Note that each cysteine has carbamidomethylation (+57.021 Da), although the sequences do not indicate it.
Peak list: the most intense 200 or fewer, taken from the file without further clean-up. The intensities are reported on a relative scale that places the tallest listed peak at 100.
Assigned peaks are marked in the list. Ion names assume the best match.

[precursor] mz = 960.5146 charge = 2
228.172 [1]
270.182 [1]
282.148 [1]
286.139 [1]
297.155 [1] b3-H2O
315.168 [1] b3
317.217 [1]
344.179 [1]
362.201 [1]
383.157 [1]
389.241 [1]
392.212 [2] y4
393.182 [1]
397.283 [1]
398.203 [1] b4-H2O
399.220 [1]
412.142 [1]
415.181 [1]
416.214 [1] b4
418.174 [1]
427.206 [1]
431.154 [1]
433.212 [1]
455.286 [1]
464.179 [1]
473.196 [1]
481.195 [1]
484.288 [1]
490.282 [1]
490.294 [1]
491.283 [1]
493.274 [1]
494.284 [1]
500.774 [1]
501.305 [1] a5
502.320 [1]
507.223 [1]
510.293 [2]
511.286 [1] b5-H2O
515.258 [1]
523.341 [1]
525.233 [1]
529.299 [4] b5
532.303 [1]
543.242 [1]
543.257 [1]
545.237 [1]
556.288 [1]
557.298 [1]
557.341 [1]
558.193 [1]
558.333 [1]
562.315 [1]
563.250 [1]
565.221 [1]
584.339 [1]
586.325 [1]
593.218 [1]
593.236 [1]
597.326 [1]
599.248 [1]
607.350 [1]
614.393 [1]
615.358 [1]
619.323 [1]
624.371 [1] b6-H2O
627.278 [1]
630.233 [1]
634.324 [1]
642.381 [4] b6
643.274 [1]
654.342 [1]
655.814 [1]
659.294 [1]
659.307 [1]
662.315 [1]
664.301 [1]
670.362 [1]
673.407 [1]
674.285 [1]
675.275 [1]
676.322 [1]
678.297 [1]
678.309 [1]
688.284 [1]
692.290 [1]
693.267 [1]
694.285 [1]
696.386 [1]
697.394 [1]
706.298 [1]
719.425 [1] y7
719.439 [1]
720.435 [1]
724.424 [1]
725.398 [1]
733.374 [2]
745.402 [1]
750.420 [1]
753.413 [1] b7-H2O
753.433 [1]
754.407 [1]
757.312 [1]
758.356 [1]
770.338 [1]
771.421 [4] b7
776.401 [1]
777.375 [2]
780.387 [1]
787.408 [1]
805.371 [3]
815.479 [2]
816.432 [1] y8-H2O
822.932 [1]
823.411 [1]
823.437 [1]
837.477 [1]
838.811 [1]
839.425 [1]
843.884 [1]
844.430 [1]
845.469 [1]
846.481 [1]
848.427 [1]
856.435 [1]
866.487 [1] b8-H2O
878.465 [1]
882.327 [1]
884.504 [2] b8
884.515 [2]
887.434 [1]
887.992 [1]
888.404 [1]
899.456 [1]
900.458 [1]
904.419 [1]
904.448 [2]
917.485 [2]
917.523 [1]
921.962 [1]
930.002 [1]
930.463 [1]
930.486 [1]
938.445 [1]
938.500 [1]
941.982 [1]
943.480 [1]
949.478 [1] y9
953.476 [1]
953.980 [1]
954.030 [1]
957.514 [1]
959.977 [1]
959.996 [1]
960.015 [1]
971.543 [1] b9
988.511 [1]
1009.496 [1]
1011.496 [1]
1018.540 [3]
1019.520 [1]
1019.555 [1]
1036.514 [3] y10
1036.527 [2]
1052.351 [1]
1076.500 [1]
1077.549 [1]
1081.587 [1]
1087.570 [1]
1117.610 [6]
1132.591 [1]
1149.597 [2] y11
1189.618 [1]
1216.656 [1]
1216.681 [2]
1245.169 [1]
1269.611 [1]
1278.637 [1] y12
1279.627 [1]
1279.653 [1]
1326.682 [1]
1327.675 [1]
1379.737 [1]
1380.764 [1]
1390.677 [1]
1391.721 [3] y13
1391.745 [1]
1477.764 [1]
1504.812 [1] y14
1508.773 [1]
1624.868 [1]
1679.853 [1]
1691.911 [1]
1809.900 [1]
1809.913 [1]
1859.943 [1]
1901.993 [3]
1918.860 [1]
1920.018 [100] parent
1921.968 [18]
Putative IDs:
#1 GKETIIELSDDILTSASK - 90%
Modified residues: none
Elemental formula: C82H142N20O32
Precursor error: +2.5 ppm
Bond coverage: 9 of 17
Protein: Uncharacterized protein (D1632_12735, A0A3M7L8Y0)
Location: 129-146
Species: Chryseobacterium nematophagum
Measured neutral mass: 1919.015 Da
Order not shown by the fragments: G1-E3, I12-T14, S15-K18
Probable second peptide in the scan: IEGDQYVVTAINETLEK (2+, m/z 961.49): y3 389.241, b4 415.181, y4 490.282, b5 543.242, y5 619.323, b6 706.298, y6 733.374, b7 805.371, y8 917.485, y9 1018.540, y10 1117.610, y11 1216.681, y12 1379.737

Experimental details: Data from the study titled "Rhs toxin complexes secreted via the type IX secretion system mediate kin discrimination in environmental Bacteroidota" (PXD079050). Derived from Chryseobacterium nematophagum. Conditions of this sample: material: culture supernatant (secreted proteins); time: overnight culture; extract: TCA precipitation. Proteins were proteolysed with trypsin. Recorded on timsTOF HT.